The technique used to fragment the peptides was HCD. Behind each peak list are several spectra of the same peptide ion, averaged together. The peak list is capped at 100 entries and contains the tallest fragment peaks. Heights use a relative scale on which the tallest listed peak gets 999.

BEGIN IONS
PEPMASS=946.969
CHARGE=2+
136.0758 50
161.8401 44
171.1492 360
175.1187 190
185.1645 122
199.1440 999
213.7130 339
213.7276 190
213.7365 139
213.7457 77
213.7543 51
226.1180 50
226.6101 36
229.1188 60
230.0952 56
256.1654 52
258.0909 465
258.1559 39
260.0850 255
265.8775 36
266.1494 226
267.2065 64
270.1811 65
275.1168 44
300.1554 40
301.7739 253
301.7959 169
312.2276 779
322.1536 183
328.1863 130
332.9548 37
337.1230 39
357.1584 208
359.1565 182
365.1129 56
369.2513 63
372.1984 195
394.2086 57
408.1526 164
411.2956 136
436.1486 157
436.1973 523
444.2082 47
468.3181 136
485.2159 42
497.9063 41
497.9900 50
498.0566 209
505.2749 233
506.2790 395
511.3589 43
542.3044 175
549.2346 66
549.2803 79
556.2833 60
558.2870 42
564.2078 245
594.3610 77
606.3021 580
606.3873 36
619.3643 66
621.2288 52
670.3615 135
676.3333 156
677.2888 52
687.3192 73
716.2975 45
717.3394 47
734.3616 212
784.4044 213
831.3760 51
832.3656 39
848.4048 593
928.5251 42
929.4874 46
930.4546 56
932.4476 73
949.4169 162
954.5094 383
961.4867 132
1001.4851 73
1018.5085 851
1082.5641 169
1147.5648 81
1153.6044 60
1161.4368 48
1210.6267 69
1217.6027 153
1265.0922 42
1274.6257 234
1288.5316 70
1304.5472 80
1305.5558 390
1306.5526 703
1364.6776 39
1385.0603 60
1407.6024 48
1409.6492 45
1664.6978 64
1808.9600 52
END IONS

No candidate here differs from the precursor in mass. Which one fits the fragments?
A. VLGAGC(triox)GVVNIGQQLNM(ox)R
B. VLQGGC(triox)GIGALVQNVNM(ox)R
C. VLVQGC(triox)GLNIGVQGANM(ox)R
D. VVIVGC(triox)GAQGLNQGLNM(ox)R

Selected: D, VVIVGC(triox)GAQGLNQGLNM(ox)R. Count of matched b and y ions: 6 for A, 3 for B, 7 for C and 17 for D.

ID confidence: 99%
Annotated peaks: 171.1492 is a2, 175.1187 is y1, 199.1440 is b2, 258.1559 is y2-CH4SO, 270.1811 is internal IVG, 312.2276 is b3, 322.1536 is y2, 365.1129 is internal VGC(triox)G, 369.2513 is internal VIVG, 372.1984 is y3-CH4SO, 411.2956 is b4, 436.1973 is y3, 468.3181 is b5, 542.3044 is y5-CH4SO, 549.2803 is y4, 606.3021 is y5, 670.3615 is y6-CH4SO, 676.3333 is b7, 717.3394 is y6-NH3, 734.3616 is y6, 784.4044 is y7-CH4SO, 831.3760 is y7-NH3, 832.3656 is y7-NH3 isotope, 848.4048 is y7, 932.4476 is b10, 954.5094 is y9-CH4SO, 961.4867 is y8, 1001.4851 is y9-NH3, 1018.5085 is y9, 1082.5641 is y10-CH4SO, 1153.6044 is y11-CH4SO, 1210.6267 is y12-CH4SO, 1217.6027 is y11, 1274.6257 is y12